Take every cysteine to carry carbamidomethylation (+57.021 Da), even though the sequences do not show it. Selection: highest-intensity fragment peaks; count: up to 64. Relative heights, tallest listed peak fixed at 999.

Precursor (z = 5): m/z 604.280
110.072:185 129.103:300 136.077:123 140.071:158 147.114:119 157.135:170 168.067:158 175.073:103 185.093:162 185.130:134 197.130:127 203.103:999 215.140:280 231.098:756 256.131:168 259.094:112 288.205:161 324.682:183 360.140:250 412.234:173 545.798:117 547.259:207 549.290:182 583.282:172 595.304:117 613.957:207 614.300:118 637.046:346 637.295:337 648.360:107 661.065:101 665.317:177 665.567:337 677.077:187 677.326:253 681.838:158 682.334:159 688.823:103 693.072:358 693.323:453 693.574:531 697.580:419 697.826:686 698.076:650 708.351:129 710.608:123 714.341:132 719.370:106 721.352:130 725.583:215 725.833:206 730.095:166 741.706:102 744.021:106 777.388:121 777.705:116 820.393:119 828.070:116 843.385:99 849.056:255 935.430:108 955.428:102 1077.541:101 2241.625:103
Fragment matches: 147.114 y(1), 412.234 y(3), 549.290 y(4), 648.360 y(5), 324.682 y(5)++, 777.388 y(6), 820.393 y(13)++, 547.259 y(13)+++, 613.957 y(15)+++, 744.021 y(18)+++, 849.056 y(21)+++, 231.098 b(2), 360.140 b(3), 129.103 y(1)-H2O, 203.103 a(2), 110.072 Imm-H, 136.077 Imm-Y
Interpretation: TEEISEVKM[+15.9949]DAEFRHDSGYEVHHQK (confidence 0.90)
Intensity explained: 31% | Bond coverage: 11 of 24 | Neutral mass: 3016.364 Da

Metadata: The specimen is from Homo sapiens. Proteolytic enzyme: trypsin. Fragmentation mode: HCD.